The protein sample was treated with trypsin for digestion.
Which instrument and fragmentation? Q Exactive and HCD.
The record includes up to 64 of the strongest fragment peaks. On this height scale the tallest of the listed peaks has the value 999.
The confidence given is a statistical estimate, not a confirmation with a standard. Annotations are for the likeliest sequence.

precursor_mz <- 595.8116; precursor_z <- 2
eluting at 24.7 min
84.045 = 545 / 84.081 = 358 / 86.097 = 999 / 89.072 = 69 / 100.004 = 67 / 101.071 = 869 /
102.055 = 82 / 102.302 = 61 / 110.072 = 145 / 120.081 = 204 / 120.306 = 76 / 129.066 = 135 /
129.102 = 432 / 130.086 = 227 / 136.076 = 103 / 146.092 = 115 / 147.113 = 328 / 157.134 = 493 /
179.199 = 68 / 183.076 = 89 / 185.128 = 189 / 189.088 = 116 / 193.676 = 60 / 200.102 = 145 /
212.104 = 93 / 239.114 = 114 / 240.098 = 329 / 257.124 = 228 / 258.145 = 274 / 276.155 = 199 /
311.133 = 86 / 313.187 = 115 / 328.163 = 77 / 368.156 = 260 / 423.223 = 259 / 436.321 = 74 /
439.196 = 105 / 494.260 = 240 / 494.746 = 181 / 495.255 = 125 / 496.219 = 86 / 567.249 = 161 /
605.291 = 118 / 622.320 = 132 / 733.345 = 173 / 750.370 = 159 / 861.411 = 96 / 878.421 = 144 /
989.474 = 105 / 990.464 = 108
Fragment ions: 147.113 -> y1 +K; 276.155 -> y2 +E; 423.223 -> y3 +F; 494.260 -> y4 +A; 622.320 -> y5 +Q; 750.370 -> y6 +Q; 185.128 -> b2 +LA; 313.187 -> b3 +Q; 129.102 -> y1-H2O; 130.086 -> y1-NH3; 258.145 -> y2-H2O; 605.291 -> y5-NH3; 733.345 -> y6-NH3; 861.411 -> y7-NH3; 989.474 -> y8-NH3; 494.746 -> y8-H2O^2+; 157.134 -> a2; 200.102 -> int. AQ; 257.124 -> int. QQ; 328.163 -> int. AQQ; 84.045 -> imm E-H2O; 84.081 -> imm K-NH3; 86.097 -> imm L/I; 101.071 -> imm Q; 102.055 -> imm E; 120.081 -> imm F
Possible sequences:
1. LAQQQQAFEK (prob. 0.99)
Modifications: none | Molecular formula: C52H83N15O17 | Theoretical neutral mass: 1189.6091 Da | Backbone bonds with an ion: 8 of 9 | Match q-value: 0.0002 | Order taken from the database: L1-A2